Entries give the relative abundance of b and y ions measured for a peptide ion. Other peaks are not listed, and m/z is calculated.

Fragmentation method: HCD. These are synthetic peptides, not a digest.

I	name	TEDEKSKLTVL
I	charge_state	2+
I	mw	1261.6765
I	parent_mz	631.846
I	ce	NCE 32
132.102: 0.120 "y1"
231.098: 1.000 "b2"
231.170: 0.410 "y2"
332.218: 0.050 "y3"
346.124: 0.410 "b3"
394.766: 0.040 "y7 2+"
409.698: 0.020 "b7 2+"
445.302: 0.020 "y4"
459.287: 0.060 "y8 2+"
466.240: 0.070 "b8 2+"
475.167: 0.160 "b4"
516.800: 0.280 "y9 2+"
566.298: 0.340 "b10 2+"
573.397: 0.080 "y5"
581.322: 0.130 "y10 2+"
603.262: 0.080 "b5"
660.429: 0.210 "y6"
690.294: 0.090 "b6"
788.524: 0.190 "y7"
818.389: 0.140 "b7"
917.567: 0.100 "y8"
931.473: 0.250 "b8"
1131.589: 0.040 "b10"
1161.636: 0.010 "y10"

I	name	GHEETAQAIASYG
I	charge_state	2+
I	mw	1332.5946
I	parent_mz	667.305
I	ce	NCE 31
195.088: 0.060 "b2"
239.103: 0.730 "y2"
324.130: 0.050 "b3"
326.135: 0.180 "y3"
377.162: 0.180 "b7 2+"
397.172: 0.100 "y4"
412.680: 0.680 "b8 2+"
453.173: 0.060 "b4"
469.222: 0.290 "b9 2+"
504.741: 0.110 "b10 2+"
510.256: 0.030 "y5"
548.257: 0.040 "b11 2+"
554.221: 0.060 "b5"
625.258: 0.130 "b6"
753.316: 0.290 "b7"
824.353: 1.000 "b8"
937.437: 0.400 "b9"
1008.474: 0.230 "b10"
1095.506: 0.160 "b11"

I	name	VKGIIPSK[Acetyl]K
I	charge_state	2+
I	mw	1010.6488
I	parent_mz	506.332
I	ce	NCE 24
147.113: 0.030 "y1"
228.171: 0.280 "b2"
285.192: 0.020 "b3"
317.218: 0.010 "y2"
398.276: 0.070 "b4"
404.250: 0.010 "y3"
456.797: 0.410 "y8 2+"
501.303: 0.490 "y4"
511.360: 0.170 "b5"
614.387: 0.260 "y5"
727.471: 0.050 "y6"
784.493: 1.000 "y7"
865.551: 0.020 "b8"

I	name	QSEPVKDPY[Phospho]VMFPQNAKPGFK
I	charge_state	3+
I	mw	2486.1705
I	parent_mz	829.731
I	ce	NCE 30
147.113: 0.040 "y1"
216.098: 0.070 "b2"
294.181: 0.020 "y2"
345.140: 0.080 "b3"
351.203: 0.030 "y3"
381.219: 0.010 "y7 2+"
445.248: 0.030 "y8 2+"
448.255: 0.410 "y4"
493.775: 1.000 "y9 2+"
541.262: 0.040 "b5"
562.737: 0.180 "b9 2+"
567.309: 0.240 "y10 2+"
576.350: 0.080 "y5"
612.271: 0.130 "b10 2+"
632.829: 0.020 "y11 2+"
647.388: 0.080 "y6"
677.791: 0.030 "b11 2+"
761.430: 0.190 "y7"
784.384: 0.060 "b7"
852.404: 0.090 "y14 2+"
889.489: 0.100 "y8"
909.918: 0.020 "y15 2+"
973.965: 0.020 "y16 2+"
986.542: 0.880 "y9"
1072.026: 0.040 "y18 2+"
1133.610: 0.120 "y10"
1223.534: 0.040 "b10"
1264.651: 0.050 "y11"
1354.575: 0.020 "b11"
1501.643: 0.020 "b12"